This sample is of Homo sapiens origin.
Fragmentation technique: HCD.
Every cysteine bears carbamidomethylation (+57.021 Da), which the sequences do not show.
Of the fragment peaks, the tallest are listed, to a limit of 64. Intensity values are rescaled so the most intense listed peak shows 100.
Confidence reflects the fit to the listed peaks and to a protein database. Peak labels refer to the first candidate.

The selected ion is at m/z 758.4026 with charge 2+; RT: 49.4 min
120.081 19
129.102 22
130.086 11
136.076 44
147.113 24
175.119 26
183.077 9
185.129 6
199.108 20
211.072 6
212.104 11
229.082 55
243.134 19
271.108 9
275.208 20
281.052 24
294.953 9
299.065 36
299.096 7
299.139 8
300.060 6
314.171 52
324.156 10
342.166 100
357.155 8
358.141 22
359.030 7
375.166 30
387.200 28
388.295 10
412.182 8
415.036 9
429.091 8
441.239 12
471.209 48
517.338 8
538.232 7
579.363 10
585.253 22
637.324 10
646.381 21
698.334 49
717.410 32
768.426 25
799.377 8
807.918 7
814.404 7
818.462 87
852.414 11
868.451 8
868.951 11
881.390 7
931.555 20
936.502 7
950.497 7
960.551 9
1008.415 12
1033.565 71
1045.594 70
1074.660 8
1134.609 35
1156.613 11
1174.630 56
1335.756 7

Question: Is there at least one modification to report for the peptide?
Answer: Yes, it bears acetylation on the N-terminus.

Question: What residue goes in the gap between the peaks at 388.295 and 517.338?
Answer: The step is 129.043; glutamate (E) has residue mass 129.043 and matches it.

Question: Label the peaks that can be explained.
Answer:
y1	147.11
y2	275.21
y3	388.30
y4	517.34
y5	646.38
y6	717.41
y7	818.46
y8	931.56
y9	1045.59
y10	1174.63
b2	229.08
b3	342.17
b4	471.21
b5	585.25
b6	698.33
b7	799.38
y1-H2O	129.10
y1-NH3	130.09
y10-H2O	1156.61
b2-H2O	211.07
b3-H2O	324.16
b8-H2O	852.41
a3	314.17
internal-AL	185.13
internal-LE	243.13

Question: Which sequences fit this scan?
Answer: [Acetyl]-DALENLTAEELKK
ID confidence: 0.99
Other possibilities: none found